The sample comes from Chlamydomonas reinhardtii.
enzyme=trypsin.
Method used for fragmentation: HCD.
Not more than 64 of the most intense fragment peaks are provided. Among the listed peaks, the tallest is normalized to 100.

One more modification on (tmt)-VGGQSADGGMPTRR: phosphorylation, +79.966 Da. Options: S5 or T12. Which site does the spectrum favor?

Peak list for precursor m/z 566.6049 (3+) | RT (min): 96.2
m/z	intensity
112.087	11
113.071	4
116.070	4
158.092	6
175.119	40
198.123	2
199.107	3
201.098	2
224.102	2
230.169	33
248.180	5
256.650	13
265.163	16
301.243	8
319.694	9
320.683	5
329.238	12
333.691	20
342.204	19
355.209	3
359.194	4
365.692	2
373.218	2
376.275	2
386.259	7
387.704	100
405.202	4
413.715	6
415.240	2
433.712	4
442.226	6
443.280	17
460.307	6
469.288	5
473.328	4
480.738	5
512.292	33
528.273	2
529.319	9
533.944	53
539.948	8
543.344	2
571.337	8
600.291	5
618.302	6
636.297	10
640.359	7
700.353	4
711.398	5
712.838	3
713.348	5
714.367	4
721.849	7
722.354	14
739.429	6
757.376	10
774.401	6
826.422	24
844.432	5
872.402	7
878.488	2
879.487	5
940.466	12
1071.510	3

site: S5 | peptide: (tmt)-VGGQS(ph)ADGGMPTRR. With the modification on S5 there is a fit to y4²⁺ at 265.163, y7²⁺ at 387.704 and y4 at 529.319; with it on T12 there is not.

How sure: 99%
Peak labels:
387.704,y7²⁺
533.944,parent-H3PO4³⁺
175.119,y1
230.169,intact tag
512.292,y4-NH3
826.422,b7-H3PO4
443.280,b3
265.163,y4²⁺
256.650,y4-NH3²⁺
940.466,b9-H3PO4
329.238,b1
112.087,immonium R-NH3
636.297,y13-H3PO4²⁺
757.376,y7-NH3
529.319,y4
571.337,b4
301.243,a1
386.259,b2
872.402,y8-NH3
640.359,b5-H3PO4
774.401,y7
158.092,y1-NH3
711.398,b6-H3PO4
480.738,y9²⁺
359.194,y6²⁺
700.353,y6-NH3
1071.510,b10-H3PO4
199.107,int(PT)
355.209,int(PTR)
415.240,y3-NH3
543.344,a4